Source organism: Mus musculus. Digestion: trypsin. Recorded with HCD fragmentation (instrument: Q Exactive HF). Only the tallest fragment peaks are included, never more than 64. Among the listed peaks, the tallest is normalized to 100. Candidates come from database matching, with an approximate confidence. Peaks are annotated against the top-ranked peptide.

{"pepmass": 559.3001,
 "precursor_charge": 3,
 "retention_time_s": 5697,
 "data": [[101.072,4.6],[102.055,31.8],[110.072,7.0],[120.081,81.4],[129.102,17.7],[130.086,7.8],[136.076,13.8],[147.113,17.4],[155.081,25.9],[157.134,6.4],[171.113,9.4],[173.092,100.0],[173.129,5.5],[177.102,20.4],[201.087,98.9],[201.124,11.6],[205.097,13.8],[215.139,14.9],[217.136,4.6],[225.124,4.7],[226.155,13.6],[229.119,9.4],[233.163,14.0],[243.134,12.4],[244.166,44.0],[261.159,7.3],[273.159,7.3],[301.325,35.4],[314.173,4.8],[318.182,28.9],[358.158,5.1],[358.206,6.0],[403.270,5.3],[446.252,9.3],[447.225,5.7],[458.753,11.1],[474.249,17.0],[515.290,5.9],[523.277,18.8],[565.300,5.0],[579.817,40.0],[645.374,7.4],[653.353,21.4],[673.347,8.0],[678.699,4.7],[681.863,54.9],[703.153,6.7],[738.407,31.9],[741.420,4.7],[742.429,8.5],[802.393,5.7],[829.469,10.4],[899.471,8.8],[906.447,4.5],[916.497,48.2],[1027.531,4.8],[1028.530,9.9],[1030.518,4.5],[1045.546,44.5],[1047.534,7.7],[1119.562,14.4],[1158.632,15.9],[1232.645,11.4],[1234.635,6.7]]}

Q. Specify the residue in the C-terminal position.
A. It is lysine (K).

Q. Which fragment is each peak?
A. imm E = 102.055, imm F = 120.081, y1-H2O = 129.102, y1-NH3 = 130.086, y1 = 147.113, int LG = 171.113, a2 = 173.092, int GF-CO = 177.102, b2 = 201.087, int GF = 205.097, int EL-CO = 215.139, int EL-H2O = 225.124, y2-H2O = 226.155, int FL-CO = 233.163, int EL = 243.134, y2 = 244.166, int FL = 261.159, b3 = 314.173, int LGF = 318.182, y3 = 358.206, int ELGF = 447.225, y8²⁺ = 458.753, y9²⁺ = 523.277, y10²⁺ = 579.817, y11²⁺ = 653.353, y12-NH3²⁺ = 673.347, y12²⁺ = 681.863, y13²⁺ = 738.407, y7 = 829.469, y8-NH3 = 899.471, y8 = 916.497, y9-H2O = 1027.531, y9 = 1045.546, y10 = 1158.632

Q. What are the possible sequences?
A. AELGFLESCLRVNPK
Estimated confidence: 0.99

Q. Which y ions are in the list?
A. y1, y2, y3, y7, y8, y9, y10, y11, y12 and y13.

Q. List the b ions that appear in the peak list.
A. b2 and b3.